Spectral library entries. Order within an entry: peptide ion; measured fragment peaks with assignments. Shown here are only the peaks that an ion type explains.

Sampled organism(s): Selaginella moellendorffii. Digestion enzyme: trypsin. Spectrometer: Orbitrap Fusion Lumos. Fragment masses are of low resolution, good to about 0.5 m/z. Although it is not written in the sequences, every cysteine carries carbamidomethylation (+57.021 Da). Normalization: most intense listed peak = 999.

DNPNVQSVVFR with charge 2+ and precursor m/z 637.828
322.25 52 y2
421.45 88 y3
523.52 999 y9^2
540.32 111 b5
541.38 40 b5 isotope
607.53 57 y5
628.67 185 p-18^2
735.57 178 y6
736.60 61 y6 isotope
854.57 41 b8
1045.81 84 y9
1046.86 41 y9 isotope
Confidence in the match: 99%